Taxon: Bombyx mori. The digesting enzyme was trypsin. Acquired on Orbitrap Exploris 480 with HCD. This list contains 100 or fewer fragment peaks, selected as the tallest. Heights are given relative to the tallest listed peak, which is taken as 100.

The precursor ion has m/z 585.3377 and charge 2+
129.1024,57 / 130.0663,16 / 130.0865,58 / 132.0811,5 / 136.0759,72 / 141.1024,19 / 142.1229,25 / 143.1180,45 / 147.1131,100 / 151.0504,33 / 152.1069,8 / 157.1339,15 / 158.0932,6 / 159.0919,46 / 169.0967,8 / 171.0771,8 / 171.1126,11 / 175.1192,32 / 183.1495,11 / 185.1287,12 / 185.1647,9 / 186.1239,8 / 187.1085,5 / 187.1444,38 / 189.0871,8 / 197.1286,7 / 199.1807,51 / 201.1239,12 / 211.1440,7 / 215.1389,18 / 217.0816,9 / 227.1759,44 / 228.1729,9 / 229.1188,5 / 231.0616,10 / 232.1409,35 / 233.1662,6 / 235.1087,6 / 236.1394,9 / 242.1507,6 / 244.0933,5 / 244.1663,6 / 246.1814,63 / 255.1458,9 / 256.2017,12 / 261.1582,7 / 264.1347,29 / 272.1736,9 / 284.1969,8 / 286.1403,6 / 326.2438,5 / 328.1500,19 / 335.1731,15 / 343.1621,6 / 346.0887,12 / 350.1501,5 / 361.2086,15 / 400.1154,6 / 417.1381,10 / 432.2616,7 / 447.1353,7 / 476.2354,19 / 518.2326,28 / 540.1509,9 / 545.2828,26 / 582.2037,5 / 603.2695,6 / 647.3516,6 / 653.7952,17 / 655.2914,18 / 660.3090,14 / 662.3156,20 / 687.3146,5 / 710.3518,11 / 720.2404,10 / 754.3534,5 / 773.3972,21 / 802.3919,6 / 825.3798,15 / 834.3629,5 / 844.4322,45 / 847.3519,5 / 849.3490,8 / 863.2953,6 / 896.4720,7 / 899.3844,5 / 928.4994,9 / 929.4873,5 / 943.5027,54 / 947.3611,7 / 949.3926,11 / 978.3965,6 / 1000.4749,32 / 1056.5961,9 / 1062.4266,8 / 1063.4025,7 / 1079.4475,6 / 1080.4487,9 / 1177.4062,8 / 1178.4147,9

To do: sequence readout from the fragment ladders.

With a charge of 2+, the precursor at m/z 585.3377 amounts to 1168.661 Da as a neutral molecule.

y series, read from the C-terminus, beginning at water plus a proton (19.018):
y1 175.1192: +156.1014 = R
y2 272.1736: +97.0544 = P
y4 545.2828: +273.1092 = possibly C(+57.02) + L/I, or S + W (order not shown)
y5 660.3090: +115.0262 = D
y6 773.3972: +113.0882 = L/I
y7 844.4322: +71.0350 = A
y8 943.5027: +99.0705 = V
y9 1056.5961: +113.0934 = L/I
MH+ exceeds the last y ion by 113.07, corresponding to L/I

From the N-terminus, the b series, with one proton (1.007) as its origin:
b2 227.1759: +226.1686 = maybe L/I + L/I
b3 326.2438: +99.0679 = V

Partial sequence: LLVALD{273.1092}PR. Each L may be isoleucine.

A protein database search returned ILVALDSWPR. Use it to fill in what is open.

Gap 273.1092 -> SW (273.111)
Calculated mass 1168.660 Da; observed 1168.661 Da.

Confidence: 99%
Annotation: 943.50 y8, 199.18 a2, 159.09 Imm-W, 844.43 y7, 227.18 b2, 175.12 y1, 545.28 y4, 773.40 y6, 660.31 y5, 272.17 y2, 255.15 y2-17, 1056.60 y9, 284.20 internal-LVA, 158.09 y1-17, 326.24 b3